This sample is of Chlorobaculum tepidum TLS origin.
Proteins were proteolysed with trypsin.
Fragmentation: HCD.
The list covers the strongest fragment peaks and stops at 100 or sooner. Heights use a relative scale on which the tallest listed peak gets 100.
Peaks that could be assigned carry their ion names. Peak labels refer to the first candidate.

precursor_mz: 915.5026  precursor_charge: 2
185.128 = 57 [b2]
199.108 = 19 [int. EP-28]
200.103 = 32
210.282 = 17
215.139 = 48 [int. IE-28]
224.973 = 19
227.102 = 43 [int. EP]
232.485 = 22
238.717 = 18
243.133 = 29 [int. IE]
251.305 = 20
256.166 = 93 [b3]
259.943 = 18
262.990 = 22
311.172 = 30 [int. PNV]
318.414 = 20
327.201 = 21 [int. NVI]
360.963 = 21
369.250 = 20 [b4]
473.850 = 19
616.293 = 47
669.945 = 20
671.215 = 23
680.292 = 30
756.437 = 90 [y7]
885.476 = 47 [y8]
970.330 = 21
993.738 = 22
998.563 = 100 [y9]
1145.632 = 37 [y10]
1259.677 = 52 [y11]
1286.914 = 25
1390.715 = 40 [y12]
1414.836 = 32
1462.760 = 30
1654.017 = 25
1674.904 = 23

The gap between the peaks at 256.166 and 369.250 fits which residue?
For a gap of 113.084, the match is leucine or isoleucine (L/I), with residue mass 113.084.

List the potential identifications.
AIALAMNFIEPNVISAR
P(correct): 0.99
Alternatives: n/a